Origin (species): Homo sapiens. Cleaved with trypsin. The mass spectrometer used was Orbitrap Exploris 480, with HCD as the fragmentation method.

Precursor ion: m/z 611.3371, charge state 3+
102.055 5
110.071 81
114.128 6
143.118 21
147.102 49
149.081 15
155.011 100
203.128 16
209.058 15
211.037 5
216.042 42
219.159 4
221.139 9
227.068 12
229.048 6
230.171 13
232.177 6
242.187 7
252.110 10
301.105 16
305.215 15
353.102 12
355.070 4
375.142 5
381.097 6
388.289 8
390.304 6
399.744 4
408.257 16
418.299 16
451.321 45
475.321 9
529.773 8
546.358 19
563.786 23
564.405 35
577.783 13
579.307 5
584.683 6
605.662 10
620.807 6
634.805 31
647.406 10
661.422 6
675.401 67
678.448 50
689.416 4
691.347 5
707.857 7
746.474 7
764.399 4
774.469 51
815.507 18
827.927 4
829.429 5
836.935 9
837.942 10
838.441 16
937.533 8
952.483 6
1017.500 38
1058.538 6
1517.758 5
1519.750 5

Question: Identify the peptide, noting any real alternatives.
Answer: (tmtpro)-IGAEVY(ph)HNLK(tmtpro) [almost certain, 99%]

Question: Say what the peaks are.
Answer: 451.321 -> y1; 564.405 -> y2; 678.448 -> y3; 815.507 -> y4; 408.257 -> y4 2+; 1058.538 -> y5; 529.773 -> y5 2+; 579.307 -> y6 2+; 707.857 -> y9 2+; 418.299 -> b1; 475.321 -> b2; 546.358 -> b3; 675.401 -> b4; 774.469 -> b5; 1017.500 -> b6; 577.783 -> b7 2+; 634.805 -> b8 2+; 691.347 -> b9 2+; 661.422 -> y3-NH3; 399.744 -> y4-NH3 2+; 390.304 -> a1; 647.406 -> a4; 746.474 -> a5; 605.662 -> precursor-NH3 3+; 252.110 -> int(HN); 353.102 -> int(Y(ph)H-CO); 381.097 -> int(Y(ph)H); 102.055 -> immonium E; 110.071 -> immonium H; 216.042 -> immonium Y(ph); 305.215 -> tag ion